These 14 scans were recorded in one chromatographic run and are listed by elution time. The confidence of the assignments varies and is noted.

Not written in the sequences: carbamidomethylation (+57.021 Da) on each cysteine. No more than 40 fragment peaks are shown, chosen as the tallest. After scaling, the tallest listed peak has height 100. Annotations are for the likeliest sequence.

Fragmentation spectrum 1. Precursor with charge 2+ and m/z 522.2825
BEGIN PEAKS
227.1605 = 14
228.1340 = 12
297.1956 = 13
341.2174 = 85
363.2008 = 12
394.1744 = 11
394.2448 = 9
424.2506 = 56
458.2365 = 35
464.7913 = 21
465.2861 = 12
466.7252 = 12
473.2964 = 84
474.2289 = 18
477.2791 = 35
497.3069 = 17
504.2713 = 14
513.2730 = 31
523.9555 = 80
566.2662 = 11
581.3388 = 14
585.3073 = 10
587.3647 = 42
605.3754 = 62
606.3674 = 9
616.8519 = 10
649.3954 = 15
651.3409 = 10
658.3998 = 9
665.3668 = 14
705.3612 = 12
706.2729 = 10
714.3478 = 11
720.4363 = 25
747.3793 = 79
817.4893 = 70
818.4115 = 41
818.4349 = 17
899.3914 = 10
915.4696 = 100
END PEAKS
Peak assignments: 341.2174 [y_3 +PPK], 747.3793 [y_6 +PKT[+79.9663]], 818.4115 [y_7 +A], 915.4696 [y_8 +P], 458.2365 [y_8^2+], 297.1956 [b_3 +KPA], 394.2448 [b_4 +P], 424.2506 [y_4-98], 649.3954 [y_6-98], 720.4363 [y_7-98], 817.4893 [y_8-98], 605.3754 [b_6-98], 473.2964 [prec-98^2+]
Interpretation: KPAPKT[+79.9663]PPK
How sure: 99%
Explained intensity: 59%
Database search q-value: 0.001
Protein match: Myosin light chain kinase, smooth muscle (MYLK, Q15746)
Position in protein: 1225-1233
Taxon: Homo sapiens
Stretches of unproven order: K5-T6, P7-K9

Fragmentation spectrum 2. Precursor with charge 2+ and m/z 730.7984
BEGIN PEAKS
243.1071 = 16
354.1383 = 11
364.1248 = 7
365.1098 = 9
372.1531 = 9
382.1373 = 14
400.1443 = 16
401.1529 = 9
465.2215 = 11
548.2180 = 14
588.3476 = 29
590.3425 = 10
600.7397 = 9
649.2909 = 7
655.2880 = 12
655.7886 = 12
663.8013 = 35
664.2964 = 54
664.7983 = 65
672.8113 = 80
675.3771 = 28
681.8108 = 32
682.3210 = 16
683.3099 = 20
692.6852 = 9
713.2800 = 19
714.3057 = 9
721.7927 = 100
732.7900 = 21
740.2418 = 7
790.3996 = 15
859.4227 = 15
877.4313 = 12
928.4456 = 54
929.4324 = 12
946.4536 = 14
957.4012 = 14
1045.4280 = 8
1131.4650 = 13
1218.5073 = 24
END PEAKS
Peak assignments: 588.3476 [y_6], 675.3771 [y_7 +S], 790.3996 [y_8 +D], 957.4012 [y_9 +S[+79.9663]], 1131.4650 [y_11 +SS], 1218.5073 [y_12 +S], 243.1071 [b_2 +QN], 859.4227 [y_9-98], 946.4536 [y_10-98], 600.7397 [y_12-18^2+], 400.1443 [b_4-17], 681.8108 [prec-98^2+], 721.7927 [prec-18^2+]
Interpretation: QNSSSS[+79.9663]DSGGSIVR
How sure: 85%
Runners-up: QNSSS[+79.9663]SDSGGSIVR [10%]
Explained intensity: 37%
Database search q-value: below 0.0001
Protein match: Epidermal growth factor receptor kinase substrate 8 (EPS8, Q12929)
Position in protein: 657-670
Taxon: Homo sapiens
Stretches of unproven order: Q1-N2, G9-R14

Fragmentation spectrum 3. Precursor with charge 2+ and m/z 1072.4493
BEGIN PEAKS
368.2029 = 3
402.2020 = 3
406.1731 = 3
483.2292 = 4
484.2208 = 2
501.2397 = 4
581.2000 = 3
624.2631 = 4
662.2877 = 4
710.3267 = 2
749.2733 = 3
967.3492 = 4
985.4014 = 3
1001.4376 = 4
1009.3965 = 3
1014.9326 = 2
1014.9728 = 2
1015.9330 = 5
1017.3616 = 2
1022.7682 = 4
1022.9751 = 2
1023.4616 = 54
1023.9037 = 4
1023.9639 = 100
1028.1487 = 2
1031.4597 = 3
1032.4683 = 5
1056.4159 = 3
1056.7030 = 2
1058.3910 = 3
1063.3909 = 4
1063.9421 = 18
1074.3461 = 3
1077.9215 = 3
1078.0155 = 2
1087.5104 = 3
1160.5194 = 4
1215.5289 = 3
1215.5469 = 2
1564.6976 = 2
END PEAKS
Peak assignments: 1215.5469 [y_11], 581.2000 [b_5], 1058.3910 [b_9], 985.4014 [b_18^2+], 368.2029 [b_4-98], 483.2292 [b_5-98], 749.2733 [b_7-17], 1023.4616 [prec-98^2+], 1063.9421 [prec-17^2+], 1023.9639 [prec-98^2+ isotope]
Interpretation: RAAS[+79.9663]DGQYENQSPEATSPR
How sure: 60%
Runners-up: RAASDGQY[+79.9663]ENQSPEATSPR [20%]; RAASDGQYENQS[+79.9663]PEATSPR [5%]
Protein match: Tensin-1 (TNS1, Q9HBL0)
Position in protein: 1021-1039
Taxon: Homo sapiens

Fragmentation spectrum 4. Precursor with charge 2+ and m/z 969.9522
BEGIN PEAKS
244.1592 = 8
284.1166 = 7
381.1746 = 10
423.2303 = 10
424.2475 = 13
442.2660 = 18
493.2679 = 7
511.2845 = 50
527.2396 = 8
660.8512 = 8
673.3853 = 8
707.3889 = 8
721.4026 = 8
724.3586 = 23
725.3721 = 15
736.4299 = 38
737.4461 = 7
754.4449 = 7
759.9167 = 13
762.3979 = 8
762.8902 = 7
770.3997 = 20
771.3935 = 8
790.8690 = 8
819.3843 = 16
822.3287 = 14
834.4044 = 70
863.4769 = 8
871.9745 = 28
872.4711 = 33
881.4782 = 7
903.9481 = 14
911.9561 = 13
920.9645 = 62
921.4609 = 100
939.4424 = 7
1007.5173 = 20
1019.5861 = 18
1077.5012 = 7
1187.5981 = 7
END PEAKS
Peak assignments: 244.1592 [y_2 +PK], 442.2660 [y_4 +PT], 834.4044 [y_7 +PKS[+79.9663]], 819.3843 [y_14^2+], 527.2396 [b_5], 822.3287 [b_7 +KS[+79.9663]], 424.2475 [y_4-18], 511.2845 [y_5-98], 736.4299 [y_7-98], 1019.5861 [y_10-98], 770.3997 [y_14-98^2+], 284.1166 [b_3-18], 381.1746 [b_4-18], 724.3586 [b_7-98], 1007.5173 [b_10-98], 920.9645 [prec-98^2+], 921.4609 [prec-98^2+ isotope]
Interpretation: [+42.0106]-ATSPQKS[+79.9663]PSVPKS[+79.9663]PTPK
How sure: 90%
Explained intensity: 67%
Protein match: Alpha-parvin (PARVA, Q9NVD7)
Position in protein: 2-18
Taxon: Homo sapiens
Stretches of unproven order: A1-S3, P4-Q5, K6-S7, P8-V10, P11-S13, P14-T15, P16-K17

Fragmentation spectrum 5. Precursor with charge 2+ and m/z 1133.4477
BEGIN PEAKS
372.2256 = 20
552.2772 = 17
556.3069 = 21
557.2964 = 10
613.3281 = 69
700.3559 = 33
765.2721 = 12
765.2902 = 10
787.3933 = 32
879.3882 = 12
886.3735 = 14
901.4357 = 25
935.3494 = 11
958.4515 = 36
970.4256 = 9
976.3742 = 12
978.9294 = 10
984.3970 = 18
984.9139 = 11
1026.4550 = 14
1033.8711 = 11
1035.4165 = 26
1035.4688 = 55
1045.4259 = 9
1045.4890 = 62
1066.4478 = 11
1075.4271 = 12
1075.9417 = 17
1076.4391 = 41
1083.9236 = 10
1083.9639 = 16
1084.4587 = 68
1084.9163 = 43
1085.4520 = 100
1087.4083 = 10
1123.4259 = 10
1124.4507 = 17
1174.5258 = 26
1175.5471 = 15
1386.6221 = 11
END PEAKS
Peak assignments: 372.2256 [y_4], 556.3069 [y_6 +PS], 613.3281 [y_7 +G], 700.3559 [y_8 +S], 787.3933 [y_9 +S], 901.4357 [y_10 +N], 958.4515 [y_11 +G], 1045.4890 [y_12 +S], 1174.5258 [y_13 +E], 1386.6221 [y_15-17], 984.3970 [y_20-98^2+], 765.2902 [b_7-98], 1123.4259 [b_10-98], 1084.4587 [prec-98^2+], 1124.4507 [prec-18^2+]
Interpretation: LSVS[+79.9663]S[+79.9663]NDTQESGNSSGPSPGAK
How sure: 55%
Runners-up: LSVS[+79.9663]SNDT[+79.9663]QESGNSSGPSPGAK [10%]; LS[+79.9663]VS[+79.9663]SNDTQESGNSSGPSPGAK [10%]; LS[+79.9663]VSS[+79.9663]NDTQESGNSSGPSPGAK [10%]
Protein match: Brefeldin A-inhibited guanine nucleotide-exchange protein 1 (ARFGEF1, Q9Y6D6)
Position in protein: 393-414
Taxon: Homo sapiens

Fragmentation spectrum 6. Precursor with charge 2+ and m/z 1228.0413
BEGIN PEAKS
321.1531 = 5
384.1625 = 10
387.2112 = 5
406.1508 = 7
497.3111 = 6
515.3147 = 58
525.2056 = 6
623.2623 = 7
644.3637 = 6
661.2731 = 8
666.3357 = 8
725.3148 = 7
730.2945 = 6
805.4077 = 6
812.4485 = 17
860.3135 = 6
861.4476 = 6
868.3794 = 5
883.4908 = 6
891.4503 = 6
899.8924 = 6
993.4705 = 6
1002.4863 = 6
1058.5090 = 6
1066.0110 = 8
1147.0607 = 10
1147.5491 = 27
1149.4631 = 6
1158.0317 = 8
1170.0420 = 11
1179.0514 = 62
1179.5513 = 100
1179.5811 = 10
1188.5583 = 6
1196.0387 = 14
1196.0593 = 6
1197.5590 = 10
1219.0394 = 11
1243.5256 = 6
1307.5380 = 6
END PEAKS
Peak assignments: 515.3147 [y_5], 644.3637 [y_6 +E], 812.4485 [y_8 +PA], 883.4908 [y_9 +A], 661.2731 [b_7], 497.3111 [y_5-18], 805.4077 [y_16-98^2+], 730.2945 [b_8-18], 1179.0514 [prec-98^2+], 1196.0387 [prec-64^2+], 1219.0394 [prec-18^2+], 1179.5513 [prec-98^2+ isotope]
Interpretation: TGSQEGTSM[+15.9949]EGS[+79.9663]RPAAPAEPGTLK
How sure: 55%
Runners-up: TGSQEGTS[+79.9663]M[+15.9949]EGSRPAAPAEPGTLK [20%]; T[+79.9663]GSQEGTSM[+15.9949]EGSRPAAPAEPGTLK [10%]
Protein match: Protein HID1 (HID1, Q8IV36)
Position in protein: 591-614
Taxon: Homo sapiens

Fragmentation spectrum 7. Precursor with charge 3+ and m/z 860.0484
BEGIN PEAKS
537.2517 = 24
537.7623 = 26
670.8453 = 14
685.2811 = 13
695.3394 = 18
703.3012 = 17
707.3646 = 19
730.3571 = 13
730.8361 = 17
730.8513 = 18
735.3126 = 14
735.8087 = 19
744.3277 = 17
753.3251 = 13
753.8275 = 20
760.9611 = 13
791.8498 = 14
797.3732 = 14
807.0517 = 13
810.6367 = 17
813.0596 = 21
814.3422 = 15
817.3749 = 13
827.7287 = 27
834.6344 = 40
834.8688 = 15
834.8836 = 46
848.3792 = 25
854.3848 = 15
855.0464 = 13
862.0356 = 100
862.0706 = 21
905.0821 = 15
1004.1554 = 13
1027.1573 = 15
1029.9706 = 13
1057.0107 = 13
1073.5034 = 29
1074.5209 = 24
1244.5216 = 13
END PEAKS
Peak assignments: 1073.5034 [y_10], 537.2517 [y_10^2+], 730.3571 [y_14^2+], 707.3646 [b_7], 753.3251 [b_15^2+], 744.3277 [b_15-18^2+], 854.3848 [prec-17^3+], 753.8275 [b_15^2+ isotope]
Interpretation: APKPPTDGSTS[+79.9663]PTSTPSEDQEALGK
How sure: 35%
Runners-up: APKPPTDGS[+79.9663]TSPTSTPSEDQEALGK [10%]

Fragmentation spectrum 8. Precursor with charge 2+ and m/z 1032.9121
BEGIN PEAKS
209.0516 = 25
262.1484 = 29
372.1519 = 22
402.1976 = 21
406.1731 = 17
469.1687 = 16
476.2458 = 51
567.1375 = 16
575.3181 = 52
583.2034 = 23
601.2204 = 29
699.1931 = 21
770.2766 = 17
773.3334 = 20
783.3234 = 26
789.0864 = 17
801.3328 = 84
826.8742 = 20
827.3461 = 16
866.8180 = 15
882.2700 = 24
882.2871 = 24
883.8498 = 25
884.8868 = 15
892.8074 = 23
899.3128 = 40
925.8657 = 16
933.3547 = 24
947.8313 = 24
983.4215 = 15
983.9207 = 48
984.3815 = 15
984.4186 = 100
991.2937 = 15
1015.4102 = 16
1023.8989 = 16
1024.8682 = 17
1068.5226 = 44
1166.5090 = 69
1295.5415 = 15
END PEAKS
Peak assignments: 262.1484 [y_2 +SR], 476.2458 [y_4 +DV], 575.3181 [y_5 +V], 1166.5090 [y_10], 1295.5415 [y_11 +E], 402.1976 [b_4], 770.2766 [b_8], 899.3128 [b_9 +E], 1068.5226 [y_10-98], 783.3234 [y_15-98^2+], 866.8180 [y_16-18^2+], 883.8498 [y_17-98^2+], 801.3328 [b_9-98], 882.2871 [b_9-17], 983.9207 [prec-98^2+], 1023.8989 [prec-18^2+], 984.4186 [prec-98^2+ isotope]
Interpretation: TVNSGGSS[+79.9663]EPS[+79.9663]PTEVDVSR
How sure: 40%
Runners-up: TVNSGGS[+79.9663]SEPS[+79.9663]PTEVDVSR [30%]

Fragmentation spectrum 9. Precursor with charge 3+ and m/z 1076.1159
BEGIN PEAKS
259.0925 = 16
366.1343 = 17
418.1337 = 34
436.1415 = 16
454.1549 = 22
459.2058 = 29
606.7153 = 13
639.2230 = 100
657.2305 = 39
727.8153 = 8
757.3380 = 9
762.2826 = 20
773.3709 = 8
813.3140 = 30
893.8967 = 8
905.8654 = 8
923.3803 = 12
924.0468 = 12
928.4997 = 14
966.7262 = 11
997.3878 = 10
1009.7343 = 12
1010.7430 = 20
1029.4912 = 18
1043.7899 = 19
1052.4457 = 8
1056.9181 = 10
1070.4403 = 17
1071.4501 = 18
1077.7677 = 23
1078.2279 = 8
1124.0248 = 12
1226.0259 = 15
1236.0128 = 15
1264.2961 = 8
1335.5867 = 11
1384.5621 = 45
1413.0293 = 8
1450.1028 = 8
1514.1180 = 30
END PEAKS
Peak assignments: 606.7153 [y_9^2+], 762.2826 [y_12^2+ +PDV], 905.8654 [y_15^2+ +SVT], 1384.5621 [y_25^2+], 459.2058 [b_4], 757.3380 [b_7 +PSN], 1335.5867 [y_25-98^2+], 1070.4403 [prec-17^3+]
Interpretation: TVEEPSNPEASSSTSVTPDVS[+79.9663]DNEPDHYR
How sure: 30%
Runners-up: TVEEPSNPEASSSTSVTPDVSDNEPDHY[+79.9663]R [25%]

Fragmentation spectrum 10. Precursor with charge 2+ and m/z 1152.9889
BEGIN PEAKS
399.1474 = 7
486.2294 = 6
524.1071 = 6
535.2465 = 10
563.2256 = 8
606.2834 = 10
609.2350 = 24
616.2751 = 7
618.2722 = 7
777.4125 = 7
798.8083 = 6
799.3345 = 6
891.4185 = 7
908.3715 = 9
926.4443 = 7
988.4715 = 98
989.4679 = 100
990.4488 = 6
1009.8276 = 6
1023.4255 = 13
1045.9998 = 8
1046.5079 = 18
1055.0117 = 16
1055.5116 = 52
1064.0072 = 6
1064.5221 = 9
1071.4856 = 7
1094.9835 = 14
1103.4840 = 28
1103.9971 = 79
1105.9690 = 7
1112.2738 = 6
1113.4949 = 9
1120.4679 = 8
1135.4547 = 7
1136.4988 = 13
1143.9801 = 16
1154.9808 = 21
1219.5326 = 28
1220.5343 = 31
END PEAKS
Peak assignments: 535.2465 [y_5], 606.2834 [y_6 +A], 891.4185 [y_9 +PST], 988.4715 [y_10 +P], 609.2350 [b_5], 1023.4255 [b_9], 1136.4988 [b_10 +L], 486.2294 [y_10-17^2+], 990.4488 [y_19-98^2+], 1219.5326 [b_11-98], 1103.9971 [prec-98^2+], 1143.9801 [prec-18^2+], 989.4679 [y_10 isotope], 1220.5343 [b_11-98 isotope]
Interpretation: ARS[+79.9663]VDALDDLT[+79.9663]PPSTAESGSR
How sure: 90%
Explained intensity: 60%
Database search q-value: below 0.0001
Protein match: Lipolysis-stimulated lipoprotein receptor (LSR, Q86X29)
Position in protein: 491-511
Taxon: Homo sapiens
Stretches of unproven order: A1-D5, A6-D9, P13-T15, E17-R21

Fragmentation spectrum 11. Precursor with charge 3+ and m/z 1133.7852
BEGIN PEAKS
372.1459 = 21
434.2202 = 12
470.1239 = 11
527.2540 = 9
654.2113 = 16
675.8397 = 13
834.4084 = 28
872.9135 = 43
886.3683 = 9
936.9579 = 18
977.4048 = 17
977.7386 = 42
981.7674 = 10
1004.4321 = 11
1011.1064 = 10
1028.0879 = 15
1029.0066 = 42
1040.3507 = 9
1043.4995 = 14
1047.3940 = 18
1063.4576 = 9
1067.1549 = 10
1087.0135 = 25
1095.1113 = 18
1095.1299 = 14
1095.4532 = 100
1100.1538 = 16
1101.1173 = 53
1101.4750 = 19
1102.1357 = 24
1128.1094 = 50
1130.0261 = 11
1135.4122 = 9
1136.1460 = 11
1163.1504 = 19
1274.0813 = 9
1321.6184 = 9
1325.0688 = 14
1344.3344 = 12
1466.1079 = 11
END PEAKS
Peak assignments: 434.2202 [y_3 +QMR], 834.4084 [y_7], 872.9135 [y_17^2+], 936.9579 [y_18^2+ +K], 1029.0066 [y_20^2+ +PS], 1130.0261 [y_22^2+ +SD], 470.1239 [b_4], 654.2113 [b_6 +PS], 1040.3507 [b_19^2+], 372.1459 [b_4-98], 1101.1173 [prec-98^3+], 1128.1094 [prec-17^3+]
Interpretation: S[+79.9663]SSQPSS[+79.9663]CCSDPSKPGGNVEGATQSLAEQMR
How sure: 25%
Runners-up: S[+79.9663]SSQPS[+79.9663]SCCSDPSKPGGNVEGATQSLAEQMR [15%]; SS[+79.9663]SQPSS[+79.9663]CCSDPSKPGGNVEGATQSLAEQMR [10%]; SSS[+79.9663]QPSS[+79.9663]CCSDPSKPGGNVEGATQSLAEQMR [10%]

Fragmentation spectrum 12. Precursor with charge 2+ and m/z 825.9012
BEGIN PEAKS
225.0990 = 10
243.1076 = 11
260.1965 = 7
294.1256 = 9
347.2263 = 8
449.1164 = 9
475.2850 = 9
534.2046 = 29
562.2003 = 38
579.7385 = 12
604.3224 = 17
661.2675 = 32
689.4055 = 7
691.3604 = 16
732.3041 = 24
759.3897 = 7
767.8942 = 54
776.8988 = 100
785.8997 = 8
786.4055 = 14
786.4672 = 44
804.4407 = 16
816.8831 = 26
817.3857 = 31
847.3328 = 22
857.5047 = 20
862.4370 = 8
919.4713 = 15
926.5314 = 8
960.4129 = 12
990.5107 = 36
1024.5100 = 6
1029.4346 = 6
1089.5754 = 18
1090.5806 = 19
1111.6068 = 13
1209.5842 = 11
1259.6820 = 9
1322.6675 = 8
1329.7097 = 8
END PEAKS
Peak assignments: 260.1965 [y_2 +LK], 347.2263 [y_3 +S], 475.2850 [y_4 +Q], 604.3224 [y_5 +E], 691.3604 [y_6 +S], 804.4407 [y_7 +L], 919.4713 [y_8 +D], 990.5107 [y_9 +A], 1089.5754 [y_10 +V], 1259.6820 [y_12 +GI], 225.0990 [b_2 +HS], 449.1164 [b_4 +S[+79.9663]G], 562.2003 [b_5 +I], 661.2675 [b_6 +V], 732.3041 [b_7 +A], 847.3328 [b_8 +D], 960.4129 [b_9 +L], 862.4370 [b_9-98], 1029.4346 [b_10-18], 579.7385 [b_11-18^2+], 534.2046 [a_5], 776.8988 [prec-98^2+], 816.8831 [prec-18^2+], 817.3857 [prec-18^2+ isotope], 1090.5806 [y_10 isotope]
Interpretation: HSS[+79.9663]GIVADLSEQSLK
How sure: 70%
Runners-up: HS[+79.9663]SGIVADLSEQSLK [15%]
Protein match: Protein phosphatase 1 regulatory subunit 7 (PPP1R7, Q15435)
Position in protein: 35-49
Taxon: Homo sapiens

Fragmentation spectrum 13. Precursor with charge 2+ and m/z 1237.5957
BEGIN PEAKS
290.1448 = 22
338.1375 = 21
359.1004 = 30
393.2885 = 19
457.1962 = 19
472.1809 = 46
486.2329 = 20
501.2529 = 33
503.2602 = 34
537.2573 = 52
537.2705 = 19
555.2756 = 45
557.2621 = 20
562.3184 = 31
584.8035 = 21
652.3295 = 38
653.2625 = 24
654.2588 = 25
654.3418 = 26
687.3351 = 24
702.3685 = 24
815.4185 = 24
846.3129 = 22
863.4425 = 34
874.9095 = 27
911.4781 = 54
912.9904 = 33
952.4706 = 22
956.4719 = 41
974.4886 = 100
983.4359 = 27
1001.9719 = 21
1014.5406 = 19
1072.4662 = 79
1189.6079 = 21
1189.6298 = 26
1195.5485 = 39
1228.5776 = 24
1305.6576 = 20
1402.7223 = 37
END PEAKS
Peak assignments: 562.3184 [y_5], 1305.6576 [y_12], 1402.7223 [y_13 +P], 911.4781 [y_17^2+], 1001.9719 [y_18^2+ +T[+79.9663]], 653.2625 [b_5], 1072.4662 [b_9], 555.2756 [b_5-98], 652.3295 [b_6-98], 974.4886 [b_9-98], 584.8035 [b_11-98^2+], 1228.5776 [prec-18^2+]
Interpretation: EVDKT[+79.9663]PPPQPPLISSMDSISQK
How sure: 90%
Explained intensity: 39%
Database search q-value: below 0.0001
Protein match: Ankyrin repeat and SAM domain-containing protein 1A (ANKS1A, Q92625)
Position in protein: 314-335
Taxon: Homo sapiens
Stretches of unproven order: E1-K4, P6-Q9, P11-D17, S18-K22

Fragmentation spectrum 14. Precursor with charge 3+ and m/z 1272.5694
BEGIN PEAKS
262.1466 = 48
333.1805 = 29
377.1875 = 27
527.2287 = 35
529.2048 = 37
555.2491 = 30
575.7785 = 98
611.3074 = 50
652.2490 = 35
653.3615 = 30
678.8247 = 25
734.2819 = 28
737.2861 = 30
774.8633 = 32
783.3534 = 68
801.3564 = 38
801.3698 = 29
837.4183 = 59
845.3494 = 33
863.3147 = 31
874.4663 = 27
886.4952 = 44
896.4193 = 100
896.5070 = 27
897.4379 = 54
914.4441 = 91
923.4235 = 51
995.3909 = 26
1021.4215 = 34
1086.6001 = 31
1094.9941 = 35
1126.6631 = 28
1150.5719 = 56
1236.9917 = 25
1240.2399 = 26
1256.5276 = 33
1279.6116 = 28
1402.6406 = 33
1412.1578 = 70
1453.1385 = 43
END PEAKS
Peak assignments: 262.1466 [y_2 +SR], 886.4952 [y_8], 1150.5719 [y_10 +PS[+79.9663]], 575.7785 [y_10^2+], 611.3074 [y_11^2+ +A], 801.3564 [b_8], 914.4441 [b_9 +L], 1402.6406 [y_27-98^2+], 783.3534 [b_8-18], 896.4193 [b_9-18]
Interpretation: EGSLGDELLPLGYSEPEQQEGAS[+79.9663]AGAPS[+79.9663]PTLELASR
How sure: 50%
Runners-up: EGSLGDELLPLGYS[+79.9663]EPEQQEGASAGAPS[+79.9663]PTLELASR [5%]

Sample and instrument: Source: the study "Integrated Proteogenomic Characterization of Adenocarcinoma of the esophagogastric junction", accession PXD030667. The biological source of the sample is Homo sapiens. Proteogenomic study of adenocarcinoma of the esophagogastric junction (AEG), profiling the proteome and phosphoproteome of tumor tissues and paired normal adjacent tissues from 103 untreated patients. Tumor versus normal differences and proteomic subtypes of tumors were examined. Tissue ground in liquid nitrogen, Triton X-100 lysis, TCA precipitation, trypsin digestion; IMAC phosphopeptide enrichment for phosphoproteome; nanoElute nanoLC on 25 cm C18 column, timsTOF Pro in PASEF mode. Digestion: trypsin.